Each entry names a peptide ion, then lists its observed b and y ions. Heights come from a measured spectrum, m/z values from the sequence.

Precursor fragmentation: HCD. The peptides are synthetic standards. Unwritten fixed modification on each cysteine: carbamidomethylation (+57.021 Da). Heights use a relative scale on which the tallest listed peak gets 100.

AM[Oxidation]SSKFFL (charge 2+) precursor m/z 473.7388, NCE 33
132.1019 | 100 "y1+"
219.0798 | 80 "b2+"
279.1703 | 61 "y2+"
728.3978 | 56 "y6+"
668.3073 | 34 "b6+"
554.3337 | 22 "y4+"
641.3657 | 19 "y5+"
306.1118 | 15 "b3+"
521.2388 | 13 "b5+"
815.3756 | 11 "b7+"
426.2387 | 10 "y3+"
438.2202 | 8 "y7++"
393.1439 | 8 "b4+"
875.4332 | 4 "y7+"
334.6573 | 4 "b6++"
261.1230 | 1 "b5++"
408.1915 | 1 "b7++"

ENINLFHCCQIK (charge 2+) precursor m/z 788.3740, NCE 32
244.0928 | 100 "b2+"
845.3757 | 90 "y6+"
992.4441 | 85 "y7+"
708.3168 | 69 "y5+"
1219.5710 | 51 "y9+"
147.1128 | 38 "y1+"
1105.5281 | 35 "y8+"
548.2861 | 32 "y4+"
357.1768 | 22 "b3+"
260.1969 | 22 "y2+"
584.3038 | 20 "b5+"
610.2892 | 17 "y9++"
423.1915 | 17 "y6++"
666.8312 | 17 "y10++"
471.2198 | 16 "b4+"
1332.6552 | 11 "y10+"
553.2677 | 10 "y8++"
1316.5510 | 10 "b10+"
1188.4924 | 5 "b9+"
868.4312 | 5 "b7+"
496.7257 | 5 "y7++"
388.2554 | 5 "y3+"
723.8527 | 4 "y11++"

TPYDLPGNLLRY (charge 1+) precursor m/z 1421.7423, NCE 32
945.5516 | 100 "y8+"
832.4676 | 13 "y7+"
477.1980 | 6 "b4+"
971.4833 | 4 "b9+"
1060.5786 | 3 "y9+"
1240.6685 | 3 "b11+"
590.2820 | 2 "b5+"